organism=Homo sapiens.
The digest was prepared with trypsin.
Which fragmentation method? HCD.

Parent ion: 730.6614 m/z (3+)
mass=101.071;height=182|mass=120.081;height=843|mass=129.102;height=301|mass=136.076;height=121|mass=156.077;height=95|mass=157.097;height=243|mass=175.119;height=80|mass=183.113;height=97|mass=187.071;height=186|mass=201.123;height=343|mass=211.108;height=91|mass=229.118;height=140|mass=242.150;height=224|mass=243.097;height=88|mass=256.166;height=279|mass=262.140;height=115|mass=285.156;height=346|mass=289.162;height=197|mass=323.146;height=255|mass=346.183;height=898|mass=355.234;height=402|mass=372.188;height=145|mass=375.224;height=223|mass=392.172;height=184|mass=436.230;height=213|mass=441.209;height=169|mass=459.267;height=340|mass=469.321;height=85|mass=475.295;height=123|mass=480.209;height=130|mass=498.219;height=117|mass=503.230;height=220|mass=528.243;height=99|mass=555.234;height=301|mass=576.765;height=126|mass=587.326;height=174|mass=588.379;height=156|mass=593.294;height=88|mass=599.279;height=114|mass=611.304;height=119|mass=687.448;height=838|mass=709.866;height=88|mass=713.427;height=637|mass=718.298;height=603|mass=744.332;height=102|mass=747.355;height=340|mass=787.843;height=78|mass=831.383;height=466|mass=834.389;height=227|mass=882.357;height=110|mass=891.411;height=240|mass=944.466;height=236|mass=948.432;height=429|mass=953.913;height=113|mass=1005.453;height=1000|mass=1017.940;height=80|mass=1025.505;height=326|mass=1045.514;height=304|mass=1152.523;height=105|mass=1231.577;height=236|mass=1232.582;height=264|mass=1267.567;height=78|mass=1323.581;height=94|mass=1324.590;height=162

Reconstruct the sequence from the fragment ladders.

The uncharged mass of the precursor at m/z 730.6614 (3+) is 2188.962 Da.

y series, read from the C-terminus, starting from water plus a proton (19.018):
y1 175.119: +156.101 = R
y(n) 289.162: +114.043 = maybe N, or G + G
y(n) 346.183: +57.021 = G
y(n) 459.267: +113.084 = L/I
y(n) 587.326: +128.059 = Q
y(n) 747.355: +160.029 = C(+57.02)
y(n) 834.389: +87.034 = S
y(n) 891.411: +57.022 = G
y(n) 948.432: +57.021 = G
y(n) 1005.453: +57.021 = G
y(n) 1152.523: +147.070 = F
y(n) 1323.581: +171.058 = a gap, perhaps G + N
MH+ minus the last y ion: 866.39 = a stretch of undetermined residues

Stepping through the b ions from the N-terminus, beginning from a proton (1.007):
b(n) 157.097: +156.090 = a gap, perhaps R, or G + V
b(n) 285.156: +128.059 = Q
b(n) 372.188: +87.032 = S

The complement of y 1323.581 lies 495.21 from b 372.188: a stretch of undetermined residues

Partial sequence: [156.090 Da]QS[495.21 Da][171.058 Da]FGGGSC[Carbamidomethyl]QLG[114.043 Da]R. Read L as L or I.

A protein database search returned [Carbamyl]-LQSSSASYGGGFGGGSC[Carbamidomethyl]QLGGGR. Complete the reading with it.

[Carbamyl]-L weighs 156.090, for the gap of 156.090.
SSASY weighs 495.197, for the gap of 495.21.
GGG weighs 171.064, for the gap of 171.058.
GG weighs 114.043, for the gap of 114.043.
Calculated mass 2188.956 Da; observed 2188.962 Da.

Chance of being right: 99%
Marked peaks:
mz,ion
175.119,y1+
289.162,y3+
346.183,y4+
459.267,y5+
587.326,y6+
747.355,y7+
834.389,y8+
891.411,y9+
948.432,y10+
1005.453,y11+
503.230,y11++
1152.523,y12+
576.765,y12++
1323.581,y15+
157.097,b1+
285.156,b2+
372.188,b3+
441.209,b4-H2O+
528.243,b5-H2O+
599.279,b6-H2O+
129.102,a1+
242.150,int. QL
101.071,Imm-Q
120.081,Imm-F
136.076,Imm-Y